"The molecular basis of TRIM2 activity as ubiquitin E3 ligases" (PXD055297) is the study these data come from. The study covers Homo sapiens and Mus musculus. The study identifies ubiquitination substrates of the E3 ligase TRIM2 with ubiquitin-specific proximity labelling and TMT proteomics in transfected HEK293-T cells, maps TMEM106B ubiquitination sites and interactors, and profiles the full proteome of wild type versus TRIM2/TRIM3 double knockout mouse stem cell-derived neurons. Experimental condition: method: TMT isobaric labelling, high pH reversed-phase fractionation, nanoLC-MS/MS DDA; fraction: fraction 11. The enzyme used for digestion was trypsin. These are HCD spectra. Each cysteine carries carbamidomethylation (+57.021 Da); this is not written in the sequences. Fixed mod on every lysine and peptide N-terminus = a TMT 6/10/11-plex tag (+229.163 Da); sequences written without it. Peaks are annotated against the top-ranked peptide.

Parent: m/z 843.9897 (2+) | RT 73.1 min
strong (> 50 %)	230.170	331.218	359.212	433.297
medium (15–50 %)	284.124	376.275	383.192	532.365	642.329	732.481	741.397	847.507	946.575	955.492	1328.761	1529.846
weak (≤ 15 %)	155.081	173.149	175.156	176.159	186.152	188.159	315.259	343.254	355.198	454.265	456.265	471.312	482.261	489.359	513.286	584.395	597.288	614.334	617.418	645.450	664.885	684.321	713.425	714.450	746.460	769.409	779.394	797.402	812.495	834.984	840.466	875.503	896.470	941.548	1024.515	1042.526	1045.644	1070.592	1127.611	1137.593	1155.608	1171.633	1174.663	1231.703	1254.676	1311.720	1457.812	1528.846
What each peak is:
376.275: y1
433.297: y2
532.365: y3
645.450: y4
732.481: y5
847.507: y6
946.575: y7
1045.644: y8
1231.703: y10
1328.761: y11
664.885: y11++
359.212: b1
456.265: b2
513.286: b3
642.329: b4
741.397: b5
840.466: b6
955.492: b7
1042.526: b8
1155.608: b9
1254.676: b10
1024.515: b8-H2O
1137.593: b9-H2O
331.218: a1
614.334: a4
1127.611: a9
834.984: precursor-H2O++
155.081: PG internal
284.124: PGE internal
383.192: PGEV internal
482.261: PGEVV internal
597.288: PGEVVD internal
230.170: whole tag
Interpretation: EPGEVVDSLVGK
How sure: very strong
Mods: only the fixed ones; Mass error: +2.5 ppm; Explained intensity: 83%; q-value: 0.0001; Residues whose order the peaks leave open: none
Probably co-isolated: LQLEVEEQLK [z=2] - b2 471.312, y2 489.359, b3 584.395, y3 617.418, y4 746.460, y5 875.503, b6 941.548, b7 1070.592